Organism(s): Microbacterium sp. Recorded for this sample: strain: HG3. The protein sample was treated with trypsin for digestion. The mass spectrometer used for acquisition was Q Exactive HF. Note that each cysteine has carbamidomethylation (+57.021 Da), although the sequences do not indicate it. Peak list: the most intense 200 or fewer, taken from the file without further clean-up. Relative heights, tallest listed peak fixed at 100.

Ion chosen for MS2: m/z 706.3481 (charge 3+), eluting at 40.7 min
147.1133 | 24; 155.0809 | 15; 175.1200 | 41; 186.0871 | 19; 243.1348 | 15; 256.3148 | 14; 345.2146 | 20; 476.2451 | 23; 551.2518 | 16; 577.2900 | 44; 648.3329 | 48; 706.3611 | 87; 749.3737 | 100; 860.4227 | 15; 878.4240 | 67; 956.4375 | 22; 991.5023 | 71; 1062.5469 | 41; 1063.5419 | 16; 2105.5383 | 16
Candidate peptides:
#1 AAKQNEEANVALETATEATR - 90%
Chemical formula: C86H145N27O35
Monoisotopic mass: 2116.0396 Da
Share of listed intensity explained: 73%
Cleavages seen: 9 of 19
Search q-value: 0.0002
From protein: Uncharacterized protein (NMQ05_11275, A0ACD4B225)
Location: 192-211
Stretches of unproven order: A1-N9, E17-T19
Annotated peaks:
- 175.12: y1
- 186.09: AN internal
- 243.13: LE internal
- 476.25: y4
- 577.29: y5
- 648.33: y6
- 749.37: y7
- 860.42: y8-H2O
- 878.42: y8
- 956.44: b9
- 991.50: y9
- 1062.55: y10
- 1063.54: y10 isotope